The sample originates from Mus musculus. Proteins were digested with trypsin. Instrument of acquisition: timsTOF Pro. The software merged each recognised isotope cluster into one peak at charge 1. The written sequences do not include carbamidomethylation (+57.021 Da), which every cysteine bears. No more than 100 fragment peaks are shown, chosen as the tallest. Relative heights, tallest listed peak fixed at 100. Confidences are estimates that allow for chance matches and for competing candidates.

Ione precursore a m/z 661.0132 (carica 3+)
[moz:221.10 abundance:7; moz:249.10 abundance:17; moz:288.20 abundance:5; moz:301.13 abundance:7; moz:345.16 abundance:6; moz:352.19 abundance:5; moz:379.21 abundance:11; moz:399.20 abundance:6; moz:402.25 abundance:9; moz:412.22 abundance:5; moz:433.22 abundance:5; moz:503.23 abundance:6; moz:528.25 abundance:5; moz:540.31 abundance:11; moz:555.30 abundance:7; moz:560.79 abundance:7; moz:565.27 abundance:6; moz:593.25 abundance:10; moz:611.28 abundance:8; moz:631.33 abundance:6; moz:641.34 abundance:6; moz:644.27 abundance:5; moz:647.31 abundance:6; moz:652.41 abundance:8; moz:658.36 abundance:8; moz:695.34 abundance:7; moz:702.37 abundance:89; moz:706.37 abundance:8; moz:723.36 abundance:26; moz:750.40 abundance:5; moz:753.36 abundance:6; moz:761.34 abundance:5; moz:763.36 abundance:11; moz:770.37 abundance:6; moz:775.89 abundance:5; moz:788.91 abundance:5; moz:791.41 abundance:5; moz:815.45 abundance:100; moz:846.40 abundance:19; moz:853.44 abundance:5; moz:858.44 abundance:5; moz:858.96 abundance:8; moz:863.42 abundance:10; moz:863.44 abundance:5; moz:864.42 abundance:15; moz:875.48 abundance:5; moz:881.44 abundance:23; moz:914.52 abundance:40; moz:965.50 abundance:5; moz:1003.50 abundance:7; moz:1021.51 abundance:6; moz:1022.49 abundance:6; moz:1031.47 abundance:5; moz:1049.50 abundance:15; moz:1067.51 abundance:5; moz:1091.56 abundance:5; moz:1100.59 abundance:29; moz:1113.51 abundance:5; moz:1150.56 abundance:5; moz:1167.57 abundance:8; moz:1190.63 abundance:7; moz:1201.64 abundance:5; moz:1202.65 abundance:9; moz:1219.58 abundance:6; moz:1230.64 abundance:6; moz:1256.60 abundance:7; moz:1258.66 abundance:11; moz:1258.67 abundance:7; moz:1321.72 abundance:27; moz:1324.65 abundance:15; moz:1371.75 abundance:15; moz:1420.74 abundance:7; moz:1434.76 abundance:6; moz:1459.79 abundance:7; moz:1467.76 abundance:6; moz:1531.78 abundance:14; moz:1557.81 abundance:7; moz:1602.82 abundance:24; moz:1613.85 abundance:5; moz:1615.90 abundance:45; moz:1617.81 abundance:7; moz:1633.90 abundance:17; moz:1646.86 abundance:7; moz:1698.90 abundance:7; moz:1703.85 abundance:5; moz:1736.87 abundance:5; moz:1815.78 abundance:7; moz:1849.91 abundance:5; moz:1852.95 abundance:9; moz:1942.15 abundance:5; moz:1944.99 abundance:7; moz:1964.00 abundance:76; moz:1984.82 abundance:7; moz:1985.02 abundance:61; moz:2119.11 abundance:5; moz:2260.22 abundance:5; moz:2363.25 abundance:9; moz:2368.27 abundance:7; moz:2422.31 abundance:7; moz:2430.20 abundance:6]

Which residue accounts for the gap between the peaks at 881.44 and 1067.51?
The residue matching the gap of 186.07 is tryptophan (W), residue mass 186.08.

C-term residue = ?
Arginine, written R.

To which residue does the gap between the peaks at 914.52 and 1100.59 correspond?
Between the peaks lies a gap of 186.07, matching tryptophan (W), for which the residue mass is 186.08.

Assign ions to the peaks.
m/z 249.10: b2-NH3
m/z 288.20: y2
m/z 301.13: int YH
m/z 345.16: int LAC
m/z 379.21: b3
m/z 402.25: y3
m/z 433.22: b4-NH3
m/z 593.25: b5-NH3
m/z 631.33: b11-H2O^2+
m/z 702.37: y5
m/z 723.36: b6
m/z 763.36: b7-NH3
m/z 815.45: y6
m/z 853.44: a8
m/z 858.44: y14^2+
m/z 863.42: b8-H2O
m/z 864.42: b8-NH3
m/z 881.44: b8
m/z 914.52: y7
m/z 1049.50: b9-H2O
m/z 1067.51: b9
m/z 1100.59: y8
m/z 1201.64: y9
m/z 1258.67: y10
m/z 1371.75: y11
m/z 1531.78: y12
m/z 1602.82: y13
m/z 1698.90: y14-NH3
m/z 1852.95: y15

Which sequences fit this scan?
QHLACLGTWVLYHNLR
Certainty: near certain, 99%

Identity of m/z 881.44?
m/z 881.44 represents b8, namely the first 8 residues (QHLACLGT), charge 1+.

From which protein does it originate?
N-alpha-acetyltransferase 35, NatC auxiliary subunit (Naa35, Q6PHQ8), residues 483 to 498.

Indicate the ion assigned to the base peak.
Ion y6 is the peak at m/z 815.45: the last 6 residues (LYHNLR), charge 1+.

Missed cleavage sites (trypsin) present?
It has none.